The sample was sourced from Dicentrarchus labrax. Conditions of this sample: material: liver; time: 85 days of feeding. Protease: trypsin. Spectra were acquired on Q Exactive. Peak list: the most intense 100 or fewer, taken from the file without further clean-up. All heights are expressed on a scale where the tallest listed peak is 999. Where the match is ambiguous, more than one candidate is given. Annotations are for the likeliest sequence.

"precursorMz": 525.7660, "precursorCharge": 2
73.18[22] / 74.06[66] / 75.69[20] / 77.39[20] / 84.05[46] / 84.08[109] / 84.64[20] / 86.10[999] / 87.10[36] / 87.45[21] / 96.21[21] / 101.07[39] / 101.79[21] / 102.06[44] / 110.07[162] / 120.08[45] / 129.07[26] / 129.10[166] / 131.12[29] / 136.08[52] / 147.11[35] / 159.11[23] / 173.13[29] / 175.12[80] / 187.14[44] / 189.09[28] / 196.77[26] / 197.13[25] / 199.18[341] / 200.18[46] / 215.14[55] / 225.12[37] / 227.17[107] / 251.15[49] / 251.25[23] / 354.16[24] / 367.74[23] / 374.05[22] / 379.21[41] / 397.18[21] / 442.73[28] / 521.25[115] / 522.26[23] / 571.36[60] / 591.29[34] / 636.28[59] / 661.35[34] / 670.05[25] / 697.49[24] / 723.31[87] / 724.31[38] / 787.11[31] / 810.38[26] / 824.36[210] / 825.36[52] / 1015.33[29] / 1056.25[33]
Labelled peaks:
| m/z | ion |
|---|---|
| 86.10 | Imm-L/I |
| 199.18 | a2 |
| 824.36 | y7 |
| 521.25 | y4 |
| 227.17 | b2 |
| 723.31 | y6 |
| 175.12 | y1 |
| 74.06 | Imm-T |
| 636.28 | y5 |
| 215.14 | internal LT |
| 825.36 | y7 isotope |
| 84.05 | Imm-Q-NH3 |
| 200.18 | a2 isotope |
| 187.14 | internal LT-CO |
| 101.07 | Imm-Q |
| 724.31 | y6 isotope |
| 87.10 | Imm-L/I isotope |
| 189.09 | internal TS |
| 197.13 | internal LT-H2O |
| 522.26 | y4 isotope |
Proposed sequence: LLTSDSQMR 99%
PTMs: none | Formula: C42H75N13O16S | Monoisotopic mass: 1049.5175 Da | Precursor mass error: -0.1 ppm | Matched intensity: 63% | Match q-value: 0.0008 | Neutral mass: 1049.517 Da | Residues whose order the peaks leave open: S6-M8